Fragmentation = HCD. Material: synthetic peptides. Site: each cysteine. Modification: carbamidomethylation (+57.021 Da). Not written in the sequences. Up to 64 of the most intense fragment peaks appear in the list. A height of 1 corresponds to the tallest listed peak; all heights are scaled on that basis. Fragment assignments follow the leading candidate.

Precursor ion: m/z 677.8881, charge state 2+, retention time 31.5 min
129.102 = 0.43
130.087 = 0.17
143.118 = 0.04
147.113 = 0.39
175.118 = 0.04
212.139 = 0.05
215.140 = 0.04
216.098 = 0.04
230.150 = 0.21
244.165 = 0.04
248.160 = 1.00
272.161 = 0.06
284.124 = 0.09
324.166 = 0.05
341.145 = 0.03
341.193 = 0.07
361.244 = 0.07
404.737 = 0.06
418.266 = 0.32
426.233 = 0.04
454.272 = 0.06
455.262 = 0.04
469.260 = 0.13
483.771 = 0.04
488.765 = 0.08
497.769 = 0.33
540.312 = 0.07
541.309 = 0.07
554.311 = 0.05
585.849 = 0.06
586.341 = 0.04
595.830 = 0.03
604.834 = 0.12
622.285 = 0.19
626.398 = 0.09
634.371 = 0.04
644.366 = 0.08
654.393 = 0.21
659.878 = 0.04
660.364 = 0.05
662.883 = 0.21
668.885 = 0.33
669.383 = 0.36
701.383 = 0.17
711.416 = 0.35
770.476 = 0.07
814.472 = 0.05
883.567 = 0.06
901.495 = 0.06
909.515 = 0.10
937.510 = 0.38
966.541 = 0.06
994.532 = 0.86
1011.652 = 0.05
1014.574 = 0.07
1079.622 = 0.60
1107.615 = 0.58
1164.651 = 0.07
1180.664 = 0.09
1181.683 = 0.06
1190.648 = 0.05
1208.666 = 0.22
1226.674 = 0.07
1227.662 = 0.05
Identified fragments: y1 +K = 147.113, y2 +T = 248.160, y3 +I = 361.244, y4 +G = 418.266, y6 +PE = 644.366, y7 +G = 701.383, y8 +L = 814.472, y9 +S = 901.495, y10 +L = 1014.574, y11(2+) +R = 585.849, y12(2+) +P = 634.371, b3 +SPR = 341.193, b5 +LS = 541.309, b6 +L = 654.393, b7 +G = 711.416, b8(2+) +P = 404.737, b9 +E = 937.510, b9(2+) = 469.260, b10 +G = 994.532, b10(2+) = 497.769, b11 +I = 1107.615, b11(2+) = 554.311, b12 +T = 1208.666, b12(2+) = 604.834, y1-H2O = 129.102, y1-NH3 = 130.087, y2-H2O = 230.150, b3-NH3 = 324.166, b10-H2O(2+) = 488.765, b12-H2O = 1190.648, b12-H2O(2+) = 595.830, a6 = 626.398, a9 = 909.515, a10 = 966.541, a11 = 1079.622, a12 = 1180.664, p-H2O(2+) = 668.885, IT internal = 215.140, GIT internal = 272.161, GPE internal = 284.124, GPEG internal = 341.145, p-H2O(2+) isotope = 669.383
Peptide: SPRLSLGPEGITK, 99%
Mods: none; Theoretical neutral mass: 1353.7616 Da; Error: +0.0 ppm; Matched intensity: 86%